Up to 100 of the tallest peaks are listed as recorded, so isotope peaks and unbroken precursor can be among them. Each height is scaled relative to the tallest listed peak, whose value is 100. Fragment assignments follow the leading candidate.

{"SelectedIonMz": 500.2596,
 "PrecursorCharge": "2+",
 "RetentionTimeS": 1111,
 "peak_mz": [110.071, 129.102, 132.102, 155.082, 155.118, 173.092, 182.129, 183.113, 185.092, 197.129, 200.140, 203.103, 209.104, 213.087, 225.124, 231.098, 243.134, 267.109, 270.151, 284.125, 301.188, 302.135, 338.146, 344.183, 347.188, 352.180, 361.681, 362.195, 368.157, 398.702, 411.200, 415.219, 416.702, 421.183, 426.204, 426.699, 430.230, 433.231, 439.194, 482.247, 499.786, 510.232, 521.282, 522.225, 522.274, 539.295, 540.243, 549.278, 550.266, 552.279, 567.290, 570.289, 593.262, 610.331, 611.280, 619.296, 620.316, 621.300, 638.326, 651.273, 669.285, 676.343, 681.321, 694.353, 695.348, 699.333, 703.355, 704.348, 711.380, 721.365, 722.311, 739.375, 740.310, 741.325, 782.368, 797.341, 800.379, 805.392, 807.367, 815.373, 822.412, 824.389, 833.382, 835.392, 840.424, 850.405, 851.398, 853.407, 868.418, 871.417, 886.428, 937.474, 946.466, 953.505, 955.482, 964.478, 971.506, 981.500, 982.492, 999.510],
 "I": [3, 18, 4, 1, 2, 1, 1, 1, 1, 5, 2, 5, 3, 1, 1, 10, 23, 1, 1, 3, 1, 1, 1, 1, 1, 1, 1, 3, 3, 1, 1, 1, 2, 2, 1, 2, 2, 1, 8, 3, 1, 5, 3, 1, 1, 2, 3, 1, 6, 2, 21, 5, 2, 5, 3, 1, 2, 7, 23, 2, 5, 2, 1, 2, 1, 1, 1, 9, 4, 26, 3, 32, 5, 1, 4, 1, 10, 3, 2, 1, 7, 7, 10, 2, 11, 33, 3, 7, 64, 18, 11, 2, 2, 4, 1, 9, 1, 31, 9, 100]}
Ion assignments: 132.102 (y1 +L), 362.195 (y3 +TE), 433.231 (y4 +A), 570.289 (y5 +H), 699.333 (y6 +E), 800.379 (y7 +T), 871.417 (y8 +A), 200.140 (b2 +KA), 301.188 (b3 +T), 430.230 (b4 +E), 567.290 (b5 +H), 638.326 (b6 +A), 739.375 (b7 +T), 868.418 (b8 +E), 243.134 (y2-H2O), 344.183 (y3-H2O), 415.219 (y4-H2O), 552.279 (y5-H2O), 681.321 (y6-H2O), 782.368 (y7-H2O), 853.407 (y8-H2O), 182.129 (b2-H2O), 183.113 (b2-NH3), 549.278 (b5-H2O), 550.266 (b5-NH3), 620.316 (b6-H2O), 621.300 (b6-NH3), 721.365 (b7-H2O), 361.681 (b7-NH3^2+), 850.405 (b8-H2O), 851.398 (b8-NH3), 426.204 (b8-NH3^2+), 539.295 (a5), 610.331 (a6), 711.380 (a7), 840.424 (a8), 999.510 (precursor), 155.082 (AT-H2O internal), 173.092 (AT internal), 203.103 (TE-CO internal), 209.104 (HA internal), 213.087 (TE-H2O internal), 231.098 (TE internal), 267.109 (EH internal), 284.125 (ATE-H2O internal), 302.135 (ATE internal), 338.146 (EHA internal), 368.157 (TEH internal), 439.194 (ATEH internal), 110.071 (H immonium)
Shortlist: {"KATEHATEL": "99%"}
Modifications: none
Mass error: +1.4 ppm
Intensity explained: 71%
Source protein: Calcium homeostasis modulator protein 6 (CALHM6, Q5R3K3)
Protein's organism: Homo sapiens
Observed mass: 998.505 Da
Order not fixed by the main ion series: none

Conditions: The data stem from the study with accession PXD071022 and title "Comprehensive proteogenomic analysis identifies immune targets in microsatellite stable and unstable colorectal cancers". Origin (species): Homo sapiens. Recorded for this sample: material: primary tumor tissue (colon); clinical group: colorectal adenocarcinoma; extract: HLA class I peptides (W6/32 immunoprecipitation). The peptides were not produced by a protease digestion step. Source instrument: Orbitrap Ascend.